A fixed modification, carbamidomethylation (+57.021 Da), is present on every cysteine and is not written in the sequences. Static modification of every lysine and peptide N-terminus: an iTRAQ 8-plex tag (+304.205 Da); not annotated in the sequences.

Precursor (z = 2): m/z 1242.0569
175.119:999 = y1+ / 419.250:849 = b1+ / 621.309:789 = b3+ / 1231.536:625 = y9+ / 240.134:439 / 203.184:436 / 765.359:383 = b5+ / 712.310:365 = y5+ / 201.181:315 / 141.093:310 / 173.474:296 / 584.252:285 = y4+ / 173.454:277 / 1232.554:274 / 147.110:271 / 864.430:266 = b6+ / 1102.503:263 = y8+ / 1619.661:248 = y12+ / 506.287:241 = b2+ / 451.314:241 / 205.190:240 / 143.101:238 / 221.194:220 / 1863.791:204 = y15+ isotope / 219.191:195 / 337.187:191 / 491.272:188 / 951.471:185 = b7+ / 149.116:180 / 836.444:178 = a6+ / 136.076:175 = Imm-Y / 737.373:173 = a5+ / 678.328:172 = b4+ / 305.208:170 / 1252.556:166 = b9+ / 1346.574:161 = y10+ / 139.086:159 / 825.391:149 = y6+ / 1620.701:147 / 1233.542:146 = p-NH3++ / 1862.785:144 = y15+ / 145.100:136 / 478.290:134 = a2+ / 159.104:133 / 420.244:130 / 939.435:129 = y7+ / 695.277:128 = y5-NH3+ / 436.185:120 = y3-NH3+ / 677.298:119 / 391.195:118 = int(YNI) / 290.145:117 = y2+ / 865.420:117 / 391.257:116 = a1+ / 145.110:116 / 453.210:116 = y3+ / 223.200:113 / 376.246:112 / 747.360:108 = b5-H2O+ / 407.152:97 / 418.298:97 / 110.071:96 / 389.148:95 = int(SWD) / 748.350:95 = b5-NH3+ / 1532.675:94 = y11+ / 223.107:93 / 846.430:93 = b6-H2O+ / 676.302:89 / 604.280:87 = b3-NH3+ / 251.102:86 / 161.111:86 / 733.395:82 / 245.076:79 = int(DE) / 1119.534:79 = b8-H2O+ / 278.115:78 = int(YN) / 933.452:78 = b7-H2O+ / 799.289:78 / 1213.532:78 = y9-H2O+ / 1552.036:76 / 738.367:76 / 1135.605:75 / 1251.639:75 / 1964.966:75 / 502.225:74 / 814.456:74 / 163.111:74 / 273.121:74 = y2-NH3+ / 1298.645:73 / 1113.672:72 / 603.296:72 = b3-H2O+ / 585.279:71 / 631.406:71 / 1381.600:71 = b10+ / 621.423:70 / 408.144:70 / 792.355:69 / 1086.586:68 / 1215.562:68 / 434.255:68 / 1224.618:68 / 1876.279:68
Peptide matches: {"NSDGSVSWDEYNIQMYDR": 0.99}
Chemical formula: C99[13C]7H155N28[15N]O38S; Error: -0.9 ppm; Intensity explained: 54%; Bond coverage: 17 of 17; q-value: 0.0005; Protein match: Reticulocalbin-2 (RCN2, A0A4X1TWE4); Species: Sus scrofa; Residues whose order the peaks leave open: none

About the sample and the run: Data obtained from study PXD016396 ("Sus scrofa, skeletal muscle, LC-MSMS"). Organism: Sus scrofa domesticus. Conditions of this sample: run type: fraction series; strain: Duroc x Landrace x Large White crossbred; material: longissimus dorsi skeletal muscle; multiplexed diets: control (1.31% lysine), lysine deficiency (0.83% lysine), lysine rescue, pooled reference; fraction: 10. Peptides were generated by digestion with trypsin. Acquisition: HCD on Orbitrap Fusion.